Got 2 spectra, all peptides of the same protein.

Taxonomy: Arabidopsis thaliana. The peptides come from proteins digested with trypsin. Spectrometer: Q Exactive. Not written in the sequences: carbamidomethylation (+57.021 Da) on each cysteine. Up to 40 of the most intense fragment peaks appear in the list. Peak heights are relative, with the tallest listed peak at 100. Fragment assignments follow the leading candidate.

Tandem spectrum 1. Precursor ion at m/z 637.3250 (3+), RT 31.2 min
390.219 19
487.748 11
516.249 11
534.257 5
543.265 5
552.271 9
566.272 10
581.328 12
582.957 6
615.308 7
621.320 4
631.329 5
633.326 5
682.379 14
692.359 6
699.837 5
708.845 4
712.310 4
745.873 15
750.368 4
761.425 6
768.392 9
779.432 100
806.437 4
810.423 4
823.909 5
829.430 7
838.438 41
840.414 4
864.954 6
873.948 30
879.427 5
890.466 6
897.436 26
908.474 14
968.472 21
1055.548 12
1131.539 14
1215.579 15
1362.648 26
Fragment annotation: 581.328 [y_5] | 682.379 [y_6] | 779.432 [y_7] | 390.219 [y_7++] | 908.474 [y_8] | 1055.548 [y_9] | 1215.579 [y_10] | 1362.648 [y_11] | 745.873 [y_12++] | 838.438 [y_14++] | 873.948 [y_15++] | 1131.539 [b_9] | 566.272 [b_9++] | 708.845 [b_12++] | 761.425 [y_7-H2O] | 890.466 [y_8-H2O] | 829.430 [y_14-H2O++] | 864.954 [y_15-H2O++] | 699.837 [b_12-H2O++] | 631.329 [precursor-H2O+++] | 534.257 [internal PTSFT] | 633.326 [internal PTSFTV]
First choice: YAGKKFCFEPTSFTVK
Assignment confidence: firm
Runners-up: n/a

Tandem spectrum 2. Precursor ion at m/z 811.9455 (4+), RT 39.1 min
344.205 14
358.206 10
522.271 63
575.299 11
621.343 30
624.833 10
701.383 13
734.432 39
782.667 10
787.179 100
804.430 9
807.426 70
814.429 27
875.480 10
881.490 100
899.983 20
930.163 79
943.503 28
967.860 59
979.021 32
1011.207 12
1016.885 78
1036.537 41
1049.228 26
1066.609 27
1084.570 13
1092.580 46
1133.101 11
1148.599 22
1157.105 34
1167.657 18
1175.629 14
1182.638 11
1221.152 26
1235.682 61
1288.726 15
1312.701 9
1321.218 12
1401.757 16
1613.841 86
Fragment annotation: 522.271 [y_4] | 621.343 [y_5] | 734.432 [y_6] | 881.490 [y_7] | 1066.609 [y_9] | 1167.657 [y_10] | 1401.757 [y_12] | 701.383 [y_12++] | 1613.841 [y_14] | 807.426 [y_14++] | 899.983 [y_16++] | 943.503 [y_17++] | 979.021 [y_18++] | 1036.537 [y_19++] | 1157.105 [y_21++] | 1221.152 [y_22++] | 814.429 [y_22+++] | 1321.218 [y_24++] | 930.163 [y_25+++] | 967.860 [y_26+++] | 1016.885 [y_27+++] | 1049.228 [y_28+++] | 787.179 [y_28++++] | 344.205 [b_3] | 1288.726 [b_11] | 1182.638 [b_22++] | 1312.701 [b_24++] | 875.480 [b_24+++] | 1084.570 [y_20-NH3++] | 1148.599 [y_21-NH3++]
First choice: VPFLFTVKQLDASGKPDSFTGKFLVPSYR
Assignment confidence: firm
Runners-up: n/a

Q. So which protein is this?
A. Oxygen-evolving enhancer protein 1-1, chloroplastic (PSBO1, P23321).

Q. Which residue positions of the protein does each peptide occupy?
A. YAGKKFCFEPTSFTVK (131-146), VPFLFTVKQLDASGKPDSFTGKFLVPSYR (209-237).

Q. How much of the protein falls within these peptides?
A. They account for 45 of the protein's 332 residues (14%).